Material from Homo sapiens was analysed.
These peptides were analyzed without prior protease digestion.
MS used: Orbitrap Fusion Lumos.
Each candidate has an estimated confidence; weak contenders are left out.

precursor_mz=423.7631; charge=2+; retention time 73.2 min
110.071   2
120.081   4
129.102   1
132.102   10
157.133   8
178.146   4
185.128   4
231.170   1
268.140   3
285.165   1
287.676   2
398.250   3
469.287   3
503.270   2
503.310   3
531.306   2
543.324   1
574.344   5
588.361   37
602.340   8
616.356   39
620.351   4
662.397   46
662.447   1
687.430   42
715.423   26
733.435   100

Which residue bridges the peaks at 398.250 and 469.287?
The match is alanine (A): gap 71.037, residue mass 71.037.

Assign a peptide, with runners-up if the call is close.
#1 IAGRAFVL [firm]

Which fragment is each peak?
| m/z | ion |
|---|---|
| 132.102 | y1 |
| 231.170 | y2 |
| 662.397 | y6 |
| 733.435 | y7 |
| 185.128 | b2 |
| 398.250 | b4 |
| 469.287 | b5 |
| 616.356 | b6 |
| 715.423 | b7 |
| 157.133 | a2 |
| 588.361 | a6 |
| 687.430 | a7 |
| 285.165 | int AGR |
| 120.081 | imm. F |

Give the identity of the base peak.
What appears at m/z 733.435 is y7, namely the last 7 residues (AGRAFVL), charge 1+.

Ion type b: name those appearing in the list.
b2, b4, b5, b6 and b7.

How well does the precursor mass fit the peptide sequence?
Since the calculated m/z is 423.7634, the error works out to -0.8 ppm.